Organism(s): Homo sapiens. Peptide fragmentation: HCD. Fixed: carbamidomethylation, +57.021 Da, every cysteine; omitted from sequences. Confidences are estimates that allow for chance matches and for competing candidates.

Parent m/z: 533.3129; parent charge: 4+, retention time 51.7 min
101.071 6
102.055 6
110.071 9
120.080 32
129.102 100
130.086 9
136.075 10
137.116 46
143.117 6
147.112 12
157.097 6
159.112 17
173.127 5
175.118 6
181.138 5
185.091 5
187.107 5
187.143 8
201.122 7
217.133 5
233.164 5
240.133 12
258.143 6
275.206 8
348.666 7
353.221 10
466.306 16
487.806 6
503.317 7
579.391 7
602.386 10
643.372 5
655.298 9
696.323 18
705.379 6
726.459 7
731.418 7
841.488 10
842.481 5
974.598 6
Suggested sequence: PSVQQDIKFLPFKVVEKK
Posterior probability: 90%
Modifications: none; Bond coverage: 7 of 17; Source protein: Endoplasmic reticulum chaperone BiP (HSPA5, P11021); Location: 106-123; Protein's organism: Homo sapiens; Observed mass: 2129.222 Da; Order taken from the database: P1-S2, V3-D6, I7-L10, P11-K13, V15-E16
Explained peaks: [(101.07, "immonium Q"), (102.06, "immonium E"), (120.08, "immonium F"), (129.10, "y1-H2O"), (130.09, "y1-NH3"), (147.11, "y1"), (157.10, "a2"), (185.09, "b2"), (275.21, "y2"), (487.81, "y8(2+)"), (503.32, "y4"), (602.39, "y5"), (655.30, "b6"), (974.60, "y8")]